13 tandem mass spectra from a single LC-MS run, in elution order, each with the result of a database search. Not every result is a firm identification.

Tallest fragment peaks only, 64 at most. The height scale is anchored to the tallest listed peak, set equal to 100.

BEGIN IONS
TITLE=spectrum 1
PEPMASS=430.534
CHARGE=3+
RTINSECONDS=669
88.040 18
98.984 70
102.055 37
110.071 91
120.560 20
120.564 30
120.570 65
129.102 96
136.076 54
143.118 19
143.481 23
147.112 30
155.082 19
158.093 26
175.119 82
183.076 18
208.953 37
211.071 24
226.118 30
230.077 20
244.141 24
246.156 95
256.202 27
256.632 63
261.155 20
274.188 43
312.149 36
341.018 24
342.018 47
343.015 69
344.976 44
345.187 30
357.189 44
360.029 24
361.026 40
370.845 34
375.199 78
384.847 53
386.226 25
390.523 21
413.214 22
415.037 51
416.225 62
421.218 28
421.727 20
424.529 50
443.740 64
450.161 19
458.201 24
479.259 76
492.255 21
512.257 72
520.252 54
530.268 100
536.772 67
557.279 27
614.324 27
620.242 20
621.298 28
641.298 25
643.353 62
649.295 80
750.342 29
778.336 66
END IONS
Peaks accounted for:
246.156,y2
110.071,imm. H
175.119,y1
649.295,b5
375.199,y3
512.257,y4
778.336,b6
256.632,y4^2
520.252,b4
136.076,imm. Y
424.529,p-H2O^3
357.189,b3
102.055,imm. E
312.149,y5-H2O^2
750.342,a6
621.298,a5
158.093,y1-NH3
641.298,y5
458.201,b7^2
492.255,a4
First choice: REAYEEHEAR
Probability: 99%
Alternative assignments: none
Order taken from the database: R1-A3

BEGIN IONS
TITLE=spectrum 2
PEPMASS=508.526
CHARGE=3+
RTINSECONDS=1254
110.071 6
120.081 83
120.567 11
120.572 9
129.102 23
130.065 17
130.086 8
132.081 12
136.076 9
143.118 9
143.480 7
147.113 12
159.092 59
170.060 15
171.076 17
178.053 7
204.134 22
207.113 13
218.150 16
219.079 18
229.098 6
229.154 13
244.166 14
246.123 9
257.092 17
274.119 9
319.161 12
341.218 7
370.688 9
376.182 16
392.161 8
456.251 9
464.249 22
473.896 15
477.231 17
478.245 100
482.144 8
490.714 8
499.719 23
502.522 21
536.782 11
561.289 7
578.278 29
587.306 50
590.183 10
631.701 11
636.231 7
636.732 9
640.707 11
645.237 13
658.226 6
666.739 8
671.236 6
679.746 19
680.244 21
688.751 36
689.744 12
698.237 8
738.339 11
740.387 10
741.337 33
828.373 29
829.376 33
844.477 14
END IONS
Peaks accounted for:
120.081,imm. F
688.751,y12^2
129.102,y1-H2O
502.522,p-H2O^3
680.244,y12-NH3^2
679.746,y12-H2O^2
244.166,y2
645.237,y11^2
207.113,a2
147.113,y1
636.732,y11-H2O^2 isotope
130.086,y1-NH3
636.231,y11-H2O^2
561.289,y5
First choice: FSNTDMNDSETPK with a calcium ion in place of two protons (+37.947 Da) (unlocalised)
Probability: 40%
Alternative assignments: none

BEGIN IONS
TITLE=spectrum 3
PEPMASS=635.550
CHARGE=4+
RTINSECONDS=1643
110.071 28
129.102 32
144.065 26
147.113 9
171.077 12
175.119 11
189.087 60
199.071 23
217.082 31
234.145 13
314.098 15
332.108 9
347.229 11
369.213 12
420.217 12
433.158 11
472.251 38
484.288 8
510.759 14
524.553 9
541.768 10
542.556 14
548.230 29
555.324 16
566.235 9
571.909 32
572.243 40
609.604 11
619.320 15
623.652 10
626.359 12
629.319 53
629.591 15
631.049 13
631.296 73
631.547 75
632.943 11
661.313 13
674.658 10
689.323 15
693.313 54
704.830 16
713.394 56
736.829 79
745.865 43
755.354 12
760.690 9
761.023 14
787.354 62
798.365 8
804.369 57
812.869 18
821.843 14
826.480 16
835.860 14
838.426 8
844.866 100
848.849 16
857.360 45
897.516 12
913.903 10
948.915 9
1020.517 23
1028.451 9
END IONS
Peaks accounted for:
631.547,p-NH3^4 isotope
631.296,p-NH3^4
804.369,y21^3
713.394,y7
857.360,b14^2
572.243,b14^3 isotope
571.909,b14^3
129.102,y1-H2O
548.230,b13^3
110.071,imm. H
848.849,b14-NH3^2
555.324,y5
826.480,y8
761.023,y20^3 isotope
821.843,b13^2
631.049,p-H2O^4
234.145,y2
626.359,y6
897.516,y9
609.604,b15^3
347.229,y3
913.903,b15^2
674.658,y18^3
147.113,y1
760.690,y20^3
1028.451,b18^2
524.553,b12^3
484.288,y4
798.365,b21^3
First choice: KMEESRDDQH[Carbamidomethyl]EEAALSAAHLSK
Probability: 15%
Alternative assignments: K[Carbamidomethyl]MEESRDDQHEEAALSAAHLSK, probability 10%; KMEESRDDQHE[Carbamidomethyl]EAALSAAHLSK, probability 5%; KMEESRDDQHEE[Carbamidomethyl]AALSAAHLSK, probability 5%
The site of the modification is ambiguous.

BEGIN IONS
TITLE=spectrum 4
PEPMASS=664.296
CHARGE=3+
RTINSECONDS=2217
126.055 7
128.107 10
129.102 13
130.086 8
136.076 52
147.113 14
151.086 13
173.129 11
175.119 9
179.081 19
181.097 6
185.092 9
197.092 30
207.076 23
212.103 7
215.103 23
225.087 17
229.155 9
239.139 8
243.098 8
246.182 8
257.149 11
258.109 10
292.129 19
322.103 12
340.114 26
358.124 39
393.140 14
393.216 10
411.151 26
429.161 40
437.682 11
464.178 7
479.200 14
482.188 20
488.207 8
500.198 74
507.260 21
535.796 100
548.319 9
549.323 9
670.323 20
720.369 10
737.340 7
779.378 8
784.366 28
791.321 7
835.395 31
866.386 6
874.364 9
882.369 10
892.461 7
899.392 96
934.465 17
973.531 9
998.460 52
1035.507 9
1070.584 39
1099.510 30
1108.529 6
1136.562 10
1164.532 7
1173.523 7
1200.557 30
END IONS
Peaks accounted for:
899.392,y7
500.198,b5
136.076,imm. Y
998.460,y8
429.161,b4
358.124,b3
835.395,y7-CH4SO
1200.557,y10
1099.510,y9
784.366,y6
411.151,b4-H2O
340.114,b3-H2O
215.103,a2
507.260,y4
482.188,b5-H2O
670.323,y5
292.129,int YQ
225.087,b2-H2O
934.465,y8-CH4SO
147.113,y1
393.140,int DNY
129.102,y1-H2O
1136.562,y10-CH4SO
258.109,int ADA
720.369,y6-CH4SO
393.216,y3
882.369,y7-NH3
229.155,y2-NH3
1035.507,y9-CH4SO
874.364,b8-H2O
130.086,y1-NH3
246.182,y2
243.098,b2
737.340,y12-H2O^2
791.321,b7
866.386,y15-NH3^2
First choice: [Acetyl]-EADAAYQTTVDNYNM[Oxidation]VK
Probability: 85%
Alternative assignments: none
Order taken from the database: E1-A2, Y6-Q7

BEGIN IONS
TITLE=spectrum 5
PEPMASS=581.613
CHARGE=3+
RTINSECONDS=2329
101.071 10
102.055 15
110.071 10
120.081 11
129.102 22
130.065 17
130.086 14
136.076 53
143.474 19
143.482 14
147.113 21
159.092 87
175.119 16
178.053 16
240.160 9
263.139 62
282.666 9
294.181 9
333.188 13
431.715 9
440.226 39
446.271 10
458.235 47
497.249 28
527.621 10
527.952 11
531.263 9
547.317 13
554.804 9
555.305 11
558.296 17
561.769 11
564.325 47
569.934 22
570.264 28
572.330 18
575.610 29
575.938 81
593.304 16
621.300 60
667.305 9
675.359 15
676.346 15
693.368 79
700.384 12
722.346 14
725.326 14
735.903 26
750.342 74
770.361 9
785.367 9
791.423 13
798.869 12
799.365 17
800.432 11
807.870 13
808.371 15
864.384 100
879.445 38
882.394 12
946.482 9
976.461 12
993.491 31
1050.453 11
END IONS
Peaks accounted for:
864.384,b7
159.092,imm. W
575.938,p-NH3^3
693.368,y5
750.342,b6
621.300,b5
136.076,imm. Y
458.235,b4
564.325,y4
440.226,y6^2
879.445,y6
993.491,y7
575.610,p-H2O^3
497.249,y7^2
129.102,y1-H2O
147.113,y1
799.365,b12^2 isotope
593.304,a5
675.359,y5-H2O
676.346,y5-NH3
102.055,imm. E
130.086,y1-NH3
725.326,b11^2
722.346,a6
798.869,b12^2
976.461,y7-NH3
120.081,imm. F
561.769,y8^2
282.666,y4^2
294.181,y2
431.715,y6-NH3^2
First choice: [Acetyl]-RASTYENWENRFK
Probability: 75%
Alternative assignments: none

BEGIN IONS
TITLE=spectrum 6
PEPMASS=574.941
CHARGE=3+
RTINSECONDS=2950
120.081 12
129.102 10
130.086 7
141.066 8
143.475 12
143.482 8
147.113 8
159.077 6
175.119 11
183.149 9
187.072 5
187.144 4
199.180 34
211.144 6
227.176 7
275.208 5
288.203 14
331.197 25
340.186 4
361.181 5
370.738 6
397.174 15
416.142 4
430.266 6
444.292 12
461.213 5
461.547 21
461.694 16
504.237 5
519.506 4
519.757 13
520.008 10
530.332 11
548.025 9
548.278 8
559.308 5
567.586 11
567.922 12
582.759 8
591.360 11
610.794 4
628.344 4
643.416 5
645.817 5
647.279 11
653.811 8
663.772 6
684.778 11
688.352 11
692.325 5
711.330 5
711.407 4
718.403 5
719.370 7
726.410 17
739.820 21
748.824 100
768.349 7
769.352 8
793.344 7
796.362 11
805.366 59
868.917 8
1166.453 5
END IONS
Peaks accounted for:
748.824,y13^2
805.366,y14^2
199.180,a2
331.197,y3
739.820,y13-H2O^2
688.352,y6
796.362,y14-H2O^2
129.102,y1-H2O
147.113,y1
227.176,b2
793.344,b7
130.086,y1-NH3
430.266,y4
663.772,y11^2
559.308,y5
First choice: ILGLNEDEIEEVPSK with a calcium ion in place of two protons (+37.947 Da); the site is not settled
Probability: 90%
Alternative assignments: none

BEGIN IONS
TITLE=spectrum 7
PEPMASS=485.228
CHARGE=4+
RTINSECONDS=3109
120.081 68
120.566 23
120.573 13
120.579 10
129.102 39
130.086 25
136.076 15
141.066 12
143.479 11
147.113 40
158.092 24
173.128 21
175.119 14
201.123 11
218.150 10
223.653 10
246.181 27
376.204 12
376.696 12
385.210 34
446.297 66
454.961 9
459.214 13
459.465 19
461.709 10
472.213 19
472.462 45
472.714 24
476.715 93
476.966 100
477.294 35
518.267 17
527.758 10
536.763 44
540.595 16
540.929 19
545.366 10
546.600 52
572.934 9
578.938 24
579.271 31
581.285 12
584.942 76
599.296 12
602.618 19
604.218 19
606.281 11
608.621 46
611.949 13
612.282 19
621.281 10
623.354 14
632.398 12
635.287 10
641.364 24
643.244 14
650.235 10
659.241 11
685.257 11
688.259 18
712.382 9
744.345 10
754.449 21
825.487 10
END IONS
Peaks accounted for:
584.942,y15^3
120.081,imm. F
446.297,y4
546.600,y14^3
608.621,y16^3
536.763,y10^2
147.113,y1
129.102,y1-H2O
246.181,y2
130.086,y1-NH3
158.092,a2
604.218,b10^2
688.259,b12-H2O^2
632.398,y6
527.758,y10-H2O^2
545.366,y5
223.653,y4^2
First choice: NADDRFFTSDVSVSLVK with a calcium ion in place of two protons (+37.947 Da); the site is not settled
Probability: 90%
Alternative assignments: none

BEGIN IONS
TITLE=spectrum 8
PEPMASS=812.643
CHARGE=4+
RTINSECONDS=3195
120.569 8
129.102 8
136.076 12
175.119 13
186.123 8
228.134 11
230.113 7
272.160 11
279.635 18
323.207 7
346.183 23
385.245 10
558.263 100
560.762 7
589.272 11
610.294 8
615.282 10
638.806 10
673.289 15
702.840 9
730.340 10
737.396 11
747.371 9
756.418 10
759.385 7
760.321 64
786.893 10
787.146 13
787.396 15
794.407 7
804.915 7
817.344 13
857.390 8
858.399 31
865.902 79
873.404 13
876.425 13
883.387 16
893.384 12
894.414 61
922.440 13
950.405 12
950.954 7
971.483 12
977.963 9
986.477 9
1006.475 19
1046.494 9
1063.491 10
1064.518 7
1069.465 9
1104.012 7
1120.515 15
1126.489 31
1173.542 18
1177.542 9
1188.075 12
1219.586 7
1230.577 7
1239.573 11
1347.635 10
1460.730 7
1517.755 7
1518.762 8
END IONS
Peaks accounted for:
558.263,y5
760.321,y7
894.414,y15^2
346.183,y3
1006.475,b8
279.635,y5^2
1120.515,b9
673.289,y6
873.404,y8
175.119,y1
136.076,imm. Y
893.384,b7
1188.075,b19^2
228.134,int LN
1347.635,b11
610.294,b10^2
950.954,y16^2
1064.518,y18^2
560.762,b9^2
1219.586,b10
1460.730,b12
First choice: YDEKEDLLNVQIPPK[Carbamidomethyl]YEDQISDPDGNR
Probability: 20%
Alternative assignments: YDEKEDLLNVQIPPKYED[Carbamidomethyl]QISDPDGNR, probability 10%; YDEKEDLLNVQIPPKYE[Carbamidomethyl]DQISDPDGNR, probability 10%
The site of the modification is ambiguous.

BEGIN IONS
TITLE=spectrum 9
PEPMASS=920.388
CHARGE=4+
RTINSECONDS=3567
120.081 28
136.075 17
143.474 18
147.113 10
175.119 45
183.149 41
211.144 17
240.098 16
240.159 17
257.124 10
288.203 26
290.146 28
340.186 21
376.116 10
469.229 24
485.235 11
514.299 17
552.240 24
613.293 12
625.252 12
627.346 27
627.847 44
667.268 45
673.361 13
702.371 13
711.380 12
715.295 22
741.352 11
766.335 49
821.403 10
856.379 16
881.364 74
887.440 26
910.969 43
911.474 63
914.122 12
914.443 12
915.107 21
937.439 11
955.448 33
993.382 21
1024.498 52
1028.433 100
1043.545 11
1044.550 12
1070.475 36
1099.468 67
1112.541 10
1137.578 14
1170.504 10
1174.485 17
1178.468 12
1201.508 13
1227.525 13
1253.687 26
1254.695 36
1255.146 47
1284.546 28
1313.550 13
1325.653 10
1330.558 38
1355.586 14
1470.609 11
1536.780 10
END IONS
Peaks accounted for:
1028.433,y8
881.364,y7
1099.468,y9
766.335,y6
667.268,y5
175.119,y1
183.149,int PI-CO
1330.558,b11
1070.475,b9
955.448,b8
120.081,imm. F
290.146,y2
1284.546,y12
552.240,y4
469.229,int EPIE
715.295,int PIEEMD
340.186,int EPI
211.144,int PI
136.075,imm. Y
1174.485,y21^2
240.098,b2-H2O
856.379,b7
1355.586,y13
1227.525,y11
1201.508,b10
613.293,b5
741.352,b6
1470.609,y14
937.439,b8-H2O
485.235,b4
376.116,int DME
257.124,int QQ
1170.504,y10
First choice: EQVQQQDVDMEPIEEMDYDAGGAAFDVDFDDR with an M+1 precursor
Probability: 99%
Alternative assignments: none
Order taken from the database: E1-Q4, P12-Y18, F29-D30

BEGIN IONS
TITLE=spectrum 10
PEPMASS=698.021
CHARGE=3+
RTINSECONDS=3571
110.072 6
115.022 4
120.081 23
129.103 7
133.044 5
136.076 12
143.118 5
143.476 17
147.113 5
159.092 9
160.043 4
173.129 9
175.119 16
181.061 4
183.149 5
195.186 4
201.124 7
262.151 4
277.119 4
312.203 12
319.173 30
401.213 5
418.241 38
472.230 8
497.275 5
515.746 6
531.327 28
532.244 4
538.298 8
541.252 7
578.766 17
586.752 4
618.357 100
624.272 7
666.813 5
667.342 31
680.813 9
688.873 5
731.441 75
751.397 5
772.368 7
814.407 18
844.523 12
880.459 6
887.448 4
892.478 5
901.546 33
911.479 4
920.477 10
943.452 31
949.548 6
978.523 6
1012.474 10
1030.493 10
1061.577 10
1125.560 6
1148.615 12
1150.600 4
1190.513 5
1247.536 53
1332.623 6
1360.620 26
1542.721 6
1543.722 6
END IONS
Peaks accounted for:
618.357,y6
731.441,y7
418.241,y4
901.546,y9
319.173,y3
531.327,y5
120.081,imm. F
175.119,y1
844.523,y8
1148.615,y11
1061.577,y10
173.129,int LS-CO
201.124,int LS
772.368,b13-H2O^2
1543.722,b13-H2O
133.044,imm. C(cam)
401.213,y4-NH3
277.119,int EF
262.151,y2
887.448,b15^2
First choice: [Carbamyl]-RIPEEFESC[Carbamidomethyl]GLLSIVGSR
Probability: 75%
Alternative assignments: none

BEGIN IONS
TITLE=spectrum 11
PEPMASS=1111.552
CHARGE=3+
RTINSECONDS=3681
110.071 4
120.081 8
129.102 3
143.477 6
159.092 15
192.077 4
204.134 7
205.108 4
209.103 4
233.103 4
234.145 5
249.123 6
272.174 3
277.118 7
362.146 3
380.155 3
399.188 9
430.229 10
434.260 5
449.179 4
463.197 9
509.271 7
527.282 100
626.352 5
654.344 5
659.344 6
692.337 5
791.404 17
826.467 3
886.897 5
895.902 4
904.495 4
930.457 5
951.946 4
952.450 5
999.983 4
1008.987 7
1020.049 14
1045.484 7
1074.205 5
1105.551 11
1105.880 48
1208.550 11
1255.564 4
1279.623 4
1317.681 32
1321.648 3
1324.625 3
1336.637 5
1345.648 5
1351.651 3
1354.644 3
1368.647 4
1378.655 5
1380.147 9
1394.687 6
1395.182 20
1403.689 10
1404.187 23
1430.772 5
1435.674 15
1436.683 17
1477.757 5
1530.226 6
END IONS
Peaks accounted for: nothing assigned
First choice: unassigned

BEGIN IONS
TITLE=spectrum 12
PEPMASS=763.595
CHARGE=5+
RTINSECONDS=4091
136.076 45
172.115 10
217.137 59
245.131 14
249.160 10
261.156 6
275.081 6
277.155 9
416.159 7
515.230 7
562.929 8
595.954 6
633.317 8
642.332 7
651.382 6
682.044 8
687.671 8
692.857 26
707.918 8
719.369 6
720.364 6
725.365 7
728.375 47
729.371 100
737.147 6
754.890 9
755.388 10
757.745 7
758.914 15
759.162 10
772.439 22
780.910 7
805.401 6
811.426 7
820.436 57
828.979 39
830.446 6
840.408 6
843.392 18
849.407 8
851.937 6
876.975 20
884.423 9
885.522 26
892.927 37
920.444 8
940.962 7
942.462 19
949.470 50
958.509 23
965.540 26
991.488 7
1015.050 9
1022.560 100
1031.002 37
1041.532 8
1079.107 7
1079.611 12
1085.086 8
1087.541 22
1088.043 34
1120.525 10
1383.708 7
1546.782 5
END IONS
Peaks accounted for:
820.436,y15^2
728.375,y13^2
136.076,imm. Y
1088.043,b19^2
692.857,y12^2
958.509,y17^2
876.975,y16^2
942.462,y8
755.388,y14-H2O^2 isotope
884.423,b16-H2O^2
754.890,y14-H2O^2
1015.050,y18^2
1041.532,y9
562.929,b15^3
940.962,b17-H2O^2
811.426,y15-H2O^2
642.332,y11^2
805.401,y7
595.954,b16^3
261.156,y2
719.369,y13-H2O^2
First choice: AMNGVTEK[Carbamyl]DRPSVEEVIYLLAATELVHVDSDKNK
Probability: 35%
Alternative assignments: none

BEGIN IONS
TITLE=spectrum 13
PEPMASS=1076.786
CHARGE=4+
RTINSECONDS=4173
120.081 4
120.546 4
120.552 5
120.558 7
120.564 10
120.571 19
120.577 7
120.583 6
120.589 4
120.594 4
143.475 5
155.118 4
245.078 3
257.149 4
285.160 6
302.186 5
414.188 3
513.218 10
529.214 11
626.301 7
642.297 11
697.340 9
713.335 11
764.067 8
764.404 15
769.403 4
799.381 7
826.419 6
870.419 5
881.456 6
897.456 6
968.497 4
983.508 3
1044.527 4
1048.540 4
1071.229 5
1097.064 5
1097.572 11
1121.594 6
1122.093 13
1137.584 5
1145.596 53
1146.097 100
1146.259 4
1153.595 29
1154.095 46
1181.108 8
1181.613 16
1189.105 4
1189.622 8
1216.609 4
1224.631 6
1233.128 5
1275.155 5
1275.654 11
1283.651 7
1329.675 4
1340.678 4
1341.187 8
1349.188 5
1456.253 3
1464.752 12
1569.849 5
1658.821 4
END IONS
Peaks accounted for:
1146.097,y21^2 isotope
1145.596,y21^2
1181.613,y22^2 isotope
764.404,y21^3 isotope
529.214,b4
1275.654,y24^2 isotope
713.335,b6
642.297,b5
1097.572,y20^2 isotope
1341.187,y25^2 isotope
1181.108,y22^2
764.067,y21^3
897.456,b8
1224.631,y23^2
826.419,b7
1275.155,y24^2
1097.064,y20^2
1658.821,y15
1048.540,y19^2
257.149,a2
1340.678,y25^2
968.497,b9
414.188,b3
First choice: [Acetyl]-ELEDIALAADEVAELMTSAPPPQLVGPSAEMREEIQNIGK
Probability: 40%
Alternative assignments: none

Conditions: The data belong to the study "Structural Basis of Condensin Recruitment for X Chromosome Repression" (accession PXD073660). The sample material stems from Caenorhabditis elegans. The study asks how the C. elegans dosage compensation condensin IDC is recruited to the X chromosomes and identifies SDC-3 as an adaptor binding the DPY-27 elbow. Purified recombinant condensin IDC subcomplexes and SDC-3 fragments were cross-linked with BS3 and analysed by cross-linking mass spectrometry to support cryo-EM structural modelling. Experimental condition: treatment: BS3 cross-linking; dose: 0.5 mM BS3; extract: in-gel trypsin digest of cross-linked bands. Digestion: trypsin. For these measurements the instrument was Orbitrap Ascend.